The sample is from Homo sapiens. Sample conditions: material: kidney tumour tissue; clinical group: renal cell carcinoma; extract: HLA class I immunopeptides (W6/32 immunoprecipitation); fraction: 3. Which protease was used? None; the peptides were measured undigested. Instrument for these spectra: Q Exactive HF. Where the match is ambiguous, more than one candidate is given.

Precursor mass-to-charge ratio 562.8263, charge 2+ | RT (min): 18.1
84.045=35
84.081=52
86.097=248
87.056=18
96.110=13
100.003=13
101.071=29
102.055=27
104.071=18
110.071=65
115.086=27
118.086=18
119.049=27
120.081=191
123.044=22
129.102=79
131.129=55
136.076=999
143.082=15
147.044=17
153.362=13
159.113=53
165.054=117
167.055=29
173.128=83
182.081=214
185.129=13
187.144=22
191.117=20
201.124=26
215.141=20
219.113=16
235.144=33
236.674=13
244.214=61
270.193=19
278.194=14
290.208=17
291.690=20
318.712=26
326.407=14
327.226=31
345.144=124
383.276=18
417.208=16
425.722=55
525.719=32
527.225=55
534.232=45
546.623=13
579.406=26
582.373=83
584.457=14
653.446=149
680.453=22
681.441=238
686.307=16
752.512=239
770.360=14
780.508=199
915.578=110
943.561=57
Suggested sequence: LIRAQVVYY, 0.98
PTMs: none
Error: -0.8 ppm
Explained intensity: 60%
Bonds covered: 5 of 8
Organism: Homo sapiens
Observed mass: 1123.638 Da
Peak assignments:
84.045=35 <imm(Q-NH3)>
84.081=52 <n/a>
86.097=248 <imm(L/I)>
87.056=18 <n/a>
96.110=13 <n/a>
100.003=13 <n/a>
101.071=29 <imm(Q)>
102.055=27 <n/a>
104.071=18 <n/a>
110.071=65 <n/a>
115.086=27 <n/a>
118.086=18 <n/a>
119.049=27 <n/a>
120.081=191 <n/a>
123.044=22 <n/a>
129.102=79 <n/a>
131.129=55 <n/a>
136.076=999 <imm(Y)>
143.082=15 <n/a>
147.044=17 <n/a>
153.362=13 <n/a>
159.113=53 <n/a>
165.054=117 <n/a>
167.055=29 <n/a>
173.128=83 <n/a>
182.081=214 <y1>
185.129=13 <n/a>
187.144=22 <n/a>
191.117=20 <n/a>
201.124=26 <n/a>
215.141=20 <n/a>
219.113=16 <n/a>
235.144=33 <n/a>
236.674=13 <n/a>
244.214=61 <n/a>
270.193=19 <internal-IR>
278.194=14 <n/a>
290.208=17 <n/a>
291.690=20 <b5^2+>
318.712=26 <n/a>
326.407=14 <n/a>
327.226=31 <n/a>
345.144=124 <y2>
383.276=18 <b3>
417.208=16 <n/a>
425.722=55 <n/a>
525.719=32 <n/a>
527.225=55 <n/a>
534.232=45 <n/a>
546.623=13 <n/a>
579.406=26 <n/a>
582.373=83 <b5>
584.457=14 <n/a>
653.446=149 <a6>
680.453=22 <n/a>
681.441=238 <b6>
686.307=16 <n/a>
752.512=239 <a7>
770.360=14 <n/a>
780.508=199 <b7>
915.578=110 <n/a>
943.561=57 <n/a>